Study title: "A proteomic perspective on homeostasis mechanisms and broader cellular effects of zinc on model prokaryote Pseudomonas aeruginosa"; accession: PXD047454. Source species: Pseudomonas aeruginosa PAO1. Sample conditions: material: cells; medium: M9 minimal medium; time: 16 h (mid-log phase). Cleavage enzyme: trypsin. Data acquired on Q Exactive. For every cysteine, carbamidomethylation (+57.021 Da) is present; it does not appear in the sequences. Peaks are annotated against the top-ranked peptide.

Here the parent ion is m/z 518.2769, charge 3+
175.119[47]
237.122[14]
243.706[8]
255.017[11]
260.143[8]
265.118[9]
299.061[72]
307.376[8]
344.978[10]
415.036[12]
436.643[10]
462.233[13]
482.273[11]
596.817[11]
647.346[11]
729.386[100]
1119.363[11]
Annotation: {"175.12": "y1 +R", "729.39": "y6", "596.82": "y10(2+)", "647.35": "y11(2+) +T", "260.14": "b2 +MK", "237.12": "int TY-CO", "265.12": "int TY"}
Rank 1: MKTYTAKPETVQR
Assignment confidence: 0.90
PTMs: none; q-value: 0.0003; Species: Pseudomonas aeruginosa; Neutral mass: 1551.809 Da; Order not shown by the fragments: M1-K2, Y4-K7, P8-Q12